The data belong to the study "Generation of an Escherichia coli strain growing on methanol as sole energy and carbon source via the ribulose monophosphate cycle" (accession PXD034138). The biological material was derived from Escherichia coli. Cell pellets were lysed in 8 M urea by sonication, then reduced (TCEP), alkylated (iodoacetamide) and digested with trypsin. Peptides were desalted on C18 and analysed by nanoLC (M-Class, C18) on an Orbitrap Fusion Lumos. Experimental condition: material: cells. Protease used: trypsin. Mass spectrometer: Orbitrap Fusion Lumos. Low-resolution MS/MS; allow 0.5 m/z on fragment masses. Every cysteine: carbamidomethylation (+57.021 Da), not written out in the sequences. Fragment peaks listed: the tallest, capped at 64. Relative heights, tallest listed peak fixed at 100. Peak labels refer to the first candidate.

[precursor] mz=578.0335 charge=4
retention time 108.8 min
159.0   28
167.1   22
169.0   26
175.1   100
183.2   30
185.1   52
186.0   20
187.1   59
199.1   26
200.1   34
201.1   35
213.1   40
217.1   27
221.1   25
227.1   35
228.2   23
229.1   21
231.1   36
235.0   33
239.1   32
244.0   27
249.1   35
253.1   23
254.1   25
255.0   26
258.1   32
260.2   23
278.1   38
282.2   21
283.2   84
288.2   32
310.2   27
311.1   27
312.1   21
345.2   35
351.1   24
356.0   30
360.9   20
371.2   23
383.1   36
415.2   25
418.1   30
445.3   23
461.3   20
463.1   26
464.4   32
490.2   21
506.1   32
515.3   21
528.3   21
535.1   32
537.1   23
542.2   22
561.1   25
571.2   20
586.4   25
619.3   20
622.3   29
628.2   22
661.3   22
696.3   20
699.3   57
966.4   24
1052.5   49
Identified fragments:
- y2 +MK, 278.1
- y4 +AD, 464.4
- y5++ +T, 283.2
- y6 +G, 622.3
- y10++, 535.1
- b2 +DP, 213.1
- b4 +FT, 461.3
- y2-H2O, 260.2
- a2, 185.1
Ranking:
1) DPFTLTEHDGKLYGLGTADMK 90%
Modifications: none; Chemical formula: C102H157N25O34S; Calculated monoisotopic mass: 2308.1045 Da; Matched intensity: 18%; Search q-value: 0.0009